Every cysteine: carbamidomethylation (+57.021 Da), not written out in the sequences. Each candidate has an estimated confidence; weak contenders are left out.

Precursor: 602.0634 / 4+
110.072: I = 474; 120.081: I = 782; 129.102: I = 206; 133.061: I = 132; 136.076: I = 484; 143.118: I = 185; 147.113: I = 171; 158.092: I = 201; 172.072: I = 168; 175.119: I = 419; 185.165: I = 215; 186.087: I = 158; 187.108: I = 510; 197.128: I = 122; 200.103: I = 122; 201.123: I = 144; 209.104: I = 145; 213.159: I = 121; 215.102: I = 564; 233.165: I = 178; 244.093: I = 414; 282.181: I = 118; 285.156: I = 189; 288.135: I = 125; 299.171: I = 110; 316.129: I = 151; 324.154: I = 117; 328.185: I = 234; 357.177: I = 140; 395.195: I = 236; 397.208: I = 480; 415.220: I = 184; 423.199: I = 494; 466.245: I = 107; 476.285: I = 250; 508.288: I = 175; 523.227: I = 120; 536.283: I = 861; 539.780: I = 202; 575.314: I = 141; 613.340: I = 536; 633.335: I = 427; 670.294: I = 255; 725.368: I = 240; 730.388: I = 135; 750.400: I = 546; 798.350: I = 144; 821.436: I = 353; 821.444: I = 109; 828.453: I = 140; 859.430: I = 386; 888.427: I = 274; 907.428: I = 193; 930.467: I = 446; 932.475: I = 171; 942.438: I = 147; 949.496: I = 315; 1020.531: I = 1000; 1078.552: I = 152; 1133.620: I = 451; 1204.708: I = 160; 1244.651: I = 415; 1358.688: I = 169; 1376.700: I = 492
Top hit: DVAHLPPEAVDQLAQAHHTLSR
Estimated confidence: 99%
Intensity explained: 65%
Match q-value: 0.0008
Protein match: Protein lava lamp-like (LOC118263635, A0A9R0CWJ0)
Position in protein: 2854-2875
Species: Spodoptera frugiperda
Measured neutral mass: 2404.224 Da
Order not fixed by the main ion series: D1-V2, A3-H4, D11-Q12, T19-S21
Ion assignments: y9 (1020.531); b5 (536.283); b2 (215.102); y6 (750.400); y5 (613.340); a2 (187.108); b4 (423.199); y12 (1376.700); int PEAV (397.208); imm(H) (110.072); y10 (1133.620); b9 (930.467); b6 (633.335); y1 (175.119); y11-NH3 (1244.651); int DQ (244.093); b8 (859.430); y7 (821.436); y8 (949.496); y4 (476.285); int PPEA (395.195); y1-NH3 (158.092); a5 (508.288); y8-NH3 (932.475); y12-H2O (1358.688); int AH (209.104); int LS (201.123); int DQL (357.177); b7 (730.388); int AQ (200.103); int PPE (324.154); y8-H2O²⁺ (466.245)

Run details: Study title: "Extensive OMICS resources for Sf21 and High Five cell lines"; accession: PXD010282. The study's record names Spodoptera frugiperda and Trichoplusia ni. Conditions of this sample: strain: Sf21; material: cells; extract: tryptic peptides, high pH reversed-phase prefractionated; method: MaxQuant Andromeda peak list, HCD FTMS. Protein digestion was performed with trypsin. These are deconvoluted peaks, so an ion of higher charge, the precursor included, can appear at its 1+ m/z.